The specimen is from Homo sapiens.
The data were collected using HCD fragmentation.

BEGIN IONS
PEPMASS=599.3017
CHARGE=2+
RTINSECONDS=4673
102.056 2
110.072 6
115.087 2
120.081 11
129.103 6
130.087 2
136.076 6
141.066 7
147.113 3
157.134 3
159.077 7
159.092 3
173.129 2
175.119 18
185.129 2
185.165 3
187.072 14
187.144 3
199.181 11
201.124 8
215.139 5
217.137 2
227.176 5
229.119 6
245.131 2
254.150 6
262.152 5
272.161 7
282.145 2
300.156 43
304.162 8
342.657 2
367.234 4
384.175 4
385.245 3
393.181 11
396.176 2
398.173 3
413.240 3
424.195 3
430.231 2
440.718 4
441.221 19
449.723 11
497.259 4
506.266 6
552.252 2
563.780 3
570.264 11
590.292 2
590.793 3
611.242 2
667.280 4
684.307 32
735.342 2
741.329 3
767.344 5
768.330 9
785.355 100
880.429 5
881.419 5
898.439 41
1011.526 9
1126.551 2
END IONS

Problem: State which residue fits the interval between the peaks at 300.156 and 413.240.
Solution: With a residue mass of 113.084, leucine or isoleucine (L/I) matches the gap of 113.084.

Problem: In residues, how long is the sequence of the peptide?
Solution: Number of residues: 10.

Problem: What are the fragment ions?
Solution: immonium E (102.06); immonium H (110.07); a2 (159.08); y1 (175.12); b2 (187.07); int(LT-CO) (187.14); int(LL-CO) (199.18); int(DL-CO) (201.12); int(LT) (215.14); int(LL) (227.18); int(DL) (229.12); a3 (272.16); b3-H2O (282.15); b3 (300.16); y2 (304.16); y5(2+) (342.66); y6-H2O(2+) (384.18); a4 (385.25); y6(2+) (393.18); b4 (413.24); y3-NH3 (424.20); y7-H2O(2+) (440.72); y3 (441.22); y7(2+) (449.72); y8-H2O(2+) (497.26); y8(2+) (506.27); y4-H2O (552.25); y9(2+) (563.78); y4 (570.26); precursor-H2O(2+) (590.29); precursor-H2O(2+) M+1 (590.79); y5-NH3 (667.28); y5 (684.31); y6-H2O (767.34); y6-NH3 (768.33); y6 (785.36); y7-H2O (880.43); y7-NH3 (881.42); y7 (898.44); y8 (1011.53); y9 (1126.55)

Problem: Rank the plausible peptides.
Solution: ADLLTNEHER - 0.90

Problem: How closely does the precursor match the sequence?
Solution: Calculation gives m/z 599.2966, hence an error of +8.6 ppm.